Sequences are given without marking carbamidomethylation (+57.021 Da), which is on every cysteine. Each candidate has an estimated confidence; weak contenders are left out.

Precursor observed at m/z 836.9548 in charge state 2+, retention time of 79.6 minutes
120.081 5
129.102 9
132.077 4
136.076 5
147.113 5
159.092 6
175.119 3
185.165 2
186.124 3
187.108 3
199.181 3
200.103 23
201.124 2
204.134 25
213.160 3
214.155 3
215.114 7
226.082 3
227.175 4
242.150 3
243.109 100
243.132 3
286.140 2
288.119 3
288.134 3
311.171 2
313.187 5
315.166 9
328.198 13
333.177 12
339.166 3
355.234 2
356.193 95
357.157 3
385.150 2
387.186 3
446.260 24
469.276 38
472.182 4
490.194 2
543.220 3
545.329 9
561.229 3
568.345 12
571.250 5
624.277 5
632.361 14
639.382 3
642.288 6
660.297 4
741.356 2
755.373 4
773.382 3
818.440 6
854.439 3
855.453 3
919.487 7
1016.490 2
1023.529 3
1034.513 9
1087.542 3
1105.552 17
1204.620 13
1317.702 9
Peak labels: 147.113 is y1; 204.134 is y2; 333.177 is y3; 446.260 is y4; 545.329 is y5; 632.361 is y6; 818.440 is y7; 919.487 is y8; 1034.513 is y9; 1105.552 is y10; 1204.620 is y11; 1317.702 is y12; 243.109 is b2; 356.193 is b3; 469.276 is b4; 568.345 is b5; 639.382 is b6; 855.453 is b8; 129.102 is y1-H2O; 186.124 is y2-H2O; 187.108 is y2-NH3; 315.166 is y3-H2O; 1087.542 is y10-H2O; 226.082 is b2-NH3; 339.166 is b3-NH3; 1023.529 is b9-H2O; 215.114 is a2; 328.198 is a3; 185.165 is int(LV-CO); 199.181 is int(IL-CO); 213.160 is int(LV); 214.155 is int(QI-CO); 227.175 is int(IL); 242.150 is int(QI); 243.132 is int(LE); 286.140 is int(VAD); 288.119 is int(ADT); 288.134 is int(TW); 355.234 is int(QIL); 387.186 is int(VADT); 490.194 is int(DTWS); 159.092 is Imm-W
Match: [Carbamyl]-AQILVADTWSVLEGK
Conf.: almost certain
Close rivals: -
Calculated monoisotopic mass: 1671.8832 Da; Precursor error: +7.1 ppm; Intensity explained: 83%; Bond coverage: 13 of 14; Species: Homo sapiens; Measured neutral mass: 1671.895 Da; Residues whose order the peaks leave open: A1-Q2

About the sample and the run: Derived from Homo sapiens. Recorded for this sample: clinical group: histologically normal; time: fetal; material: testis; extract: basic reversed-phase peptide fractionation; method: basic reversed-phase fractionation, LTQ Orbitrap Elite; fraction: 23. Enzymatic digestion was performed using trypsin. Fragmentation by HCD.